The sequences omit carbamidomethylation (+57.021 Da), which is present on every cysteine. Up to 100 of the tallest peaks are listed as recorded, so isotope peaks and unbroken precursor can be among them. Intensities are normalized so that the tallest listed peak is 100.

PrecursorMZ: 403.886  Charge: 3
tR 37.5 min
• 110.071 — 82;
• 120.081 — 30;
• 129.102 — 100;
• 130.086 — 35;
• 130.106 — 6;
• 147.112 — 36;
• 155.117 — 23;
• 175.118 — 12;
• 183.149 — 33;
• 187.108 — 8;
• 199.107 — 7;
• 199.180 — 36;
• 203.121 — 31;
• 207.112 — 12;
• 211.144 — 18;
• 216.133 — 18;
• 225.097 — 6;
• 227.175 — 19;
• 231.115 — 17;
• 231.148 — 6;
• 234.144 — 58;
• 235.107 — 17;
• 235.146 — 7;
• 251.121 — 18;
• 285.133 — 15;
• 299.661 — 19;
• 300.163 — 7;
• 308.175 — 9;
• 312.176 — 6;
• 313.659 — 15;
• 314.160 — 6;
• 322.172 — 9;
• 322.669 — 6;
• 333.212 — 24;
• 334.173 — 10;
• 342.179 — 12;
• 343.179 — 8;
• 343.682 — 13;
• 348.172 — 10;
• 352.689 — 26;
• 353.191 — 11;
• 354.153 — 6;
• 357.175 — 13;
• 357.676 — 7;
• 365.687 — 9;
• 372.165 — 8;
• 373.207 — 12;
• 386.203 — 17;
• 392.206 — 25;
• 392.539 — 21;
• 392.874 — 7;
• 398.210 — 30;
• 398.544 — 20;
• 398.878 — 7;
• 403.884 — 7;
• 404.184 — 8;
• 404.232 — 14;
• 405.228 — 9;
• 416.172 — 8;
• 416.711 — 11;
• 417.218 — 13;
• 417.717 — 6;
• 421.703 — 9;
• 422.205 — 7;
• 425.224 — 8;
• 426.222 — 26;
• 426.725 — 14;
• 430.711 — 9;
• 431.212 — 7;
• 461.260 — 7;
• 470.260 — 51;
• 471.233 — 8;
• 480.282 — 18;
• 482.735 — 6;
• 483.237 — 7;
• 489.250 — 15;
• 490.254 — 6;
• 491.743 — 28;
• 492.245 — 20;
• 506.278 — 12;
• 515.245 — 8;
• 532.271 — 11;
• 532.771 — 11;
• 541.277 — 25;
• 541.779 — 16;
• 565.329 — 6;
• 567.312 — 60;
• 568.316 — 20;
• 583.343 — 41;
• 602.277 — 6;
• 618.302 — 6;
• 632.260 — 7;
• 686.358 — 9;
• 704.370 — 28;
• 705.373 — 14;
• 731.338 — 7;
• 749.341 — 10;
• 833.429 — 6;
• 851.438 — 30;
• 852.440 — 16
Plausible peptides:
#1 KVMFHSFVSK [high]
Modifications: none
Calculated monoisotopic mass: 1208.6376 Da
Explained intensity: 69%
Source protein: Suppressor of SWI4 1 homolog (PPAN, Q9NQ55)
Position in protein: 294-303
Organism: Homo sapiens
Neutral mass: 1208.636 Da
Order not fixed by the main ion series: none
Annotated peaks: imm. H = 110.071; imm. F = 120.081; y1-H2O = 129.102; y1-NH3 = 130.086; y1-H2O isotope = 130.106; y1 = 147.112; internal VS = 187.108; internal VM-CO = 203.121; internal SF-CO = 207.112; b2-NH3 = 211.144; y2-H2O = 216.133; internal HS = 225.097; internal VM = 231.115; y2 = 234.144; internal SF = 235.107; y2 isotope = 235.146; internal FH = 285.133; b5-NH3^2 = 313.659; b5-NH3^2 isotope = 314.160; b5^2 = 322.172; y3 = 333.212; internal SFV = 334.173; y6-H2O^2 = 343.682; y6^2 = 352.689; y6^2 isotope = 353.191; internal FHS-H2O = 354.153; b6-NH3^2 = 357.175; b6-NH3^2 isotope = 357.676; b6^2 = 365.687; internal FHS = 372.165; p-NH3^3 = 398.210; p-NH3^3 isotope = 398.544; p-NH3^3 2nd isotope = 398.878; p^3 = 403.884; internal MFH = 416.172; y7-H2O^2 = 417.218; y7-H2O^2 isotope = 417.717; y7^2 = 426.222; y7^2 isotope = 426.725; b7-NH3^2 = 430.711; b7-NH3^2 isotope = 431.212; internal HSFV = 471.233; y4 = 480.282; y8-H2O^2 = 482.735; y8-H2O^2 isotope = 483.237; b4-NH3 = 489.250; b4-NH3 isotope = 490.254; y8^2 = 491.743; y8^2 isotope = 492.245; b4 = 506.278; internal VMFH = 515.245; b9^2 = 532.271; b9^2 isotope = 532.771; y9^2 = 541.277; y9^2 isotope = 541.779; y5 = 567.312; y5 isotope = 568.316; y6-H2O = 686.358; y6 = 704.370; y6 isotope = 705.373; y7-H2O = 833.429; y7 = 851.438; y7 isotope = 852.440

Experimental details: The sample material stems from Homo sapiens. Frag. method: HCD.